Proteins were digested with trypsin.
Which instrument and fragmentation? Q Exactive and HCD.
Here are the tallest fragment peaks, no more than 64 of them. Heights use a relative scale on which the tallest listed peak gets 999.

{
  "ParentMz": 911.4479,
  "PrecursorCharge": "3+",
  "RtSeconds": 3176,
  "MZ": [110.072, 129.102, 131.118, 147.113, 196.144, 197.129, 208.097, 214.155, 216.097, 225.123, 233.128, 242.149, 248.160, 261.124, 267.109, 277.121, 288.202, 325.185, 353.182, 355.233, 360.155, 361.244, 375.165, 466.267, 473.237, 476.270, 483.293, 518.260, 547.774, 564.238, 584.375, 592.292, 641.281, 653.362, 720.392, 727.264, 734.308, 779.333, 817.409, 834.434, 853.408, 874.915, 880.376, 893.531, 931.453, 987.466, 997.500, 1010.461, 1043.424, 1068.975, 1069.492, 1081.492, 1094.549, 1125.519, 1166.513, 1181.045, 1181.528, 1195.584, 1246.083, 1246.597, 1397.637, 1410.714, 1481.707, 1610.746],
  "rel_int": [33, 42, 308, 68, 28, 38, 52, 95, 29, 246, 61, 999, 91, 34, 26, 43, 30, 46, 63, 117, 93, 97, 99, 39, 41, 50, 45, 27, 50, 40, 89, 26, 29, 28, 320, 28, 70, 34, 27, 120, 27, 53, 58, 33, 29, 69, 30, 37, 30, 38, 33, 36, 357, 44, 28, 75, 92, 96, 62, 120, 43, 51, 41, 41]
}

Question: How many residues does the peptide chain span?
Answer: A total of 23 residues.

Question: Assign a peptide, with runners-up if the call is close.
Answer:
* LQIQIM[Dioxidation]PEHEASQTPYNPFDLTK (high, 90%)

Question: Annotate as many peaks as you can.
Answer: 242.149 b2+ | 1094.549 y9+ | 720.392 y6+ | 225.123 b2-NH3+ | 834.434 y7+ | 355.233 b3+ | 375.165 internal PYN | 361.244 y3+ | 1195.584 y10+ | 214.155 a2+ | 360.155 internal PFD | 248.160 y2+ | 1181.045 y20-NH3++ | 734.308 internal PYNPFD | 987.466 y17++ | 147.113 y1+ | 1246.083 y21++ | 233.128 internal PY-CO | 476.270 y4+ | 547.774 y9++ | 483.293 b4+ | 1125.519 y19++ | 277.121 internal IM[Dioxidation] | 129.102 y1-H2O+ | 1481.707 y13+ | 473.237 internal PFDL | 1610.746 y14+ | 564.238 internal PEHEA | 466.267 b4-NH3+ | 1068.975 y18++ | 261.124 internal PY | 110.072 Imm-H | 997.500 y8+ | 216.097 internal SQ | 817.409 y7-NH3+ | 518.260 internal IQIM[Dioxidation] | 267.109 internal EH

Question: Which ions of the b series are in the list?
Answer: b2, b3 and b4.

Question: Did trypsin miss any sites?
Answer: Zero.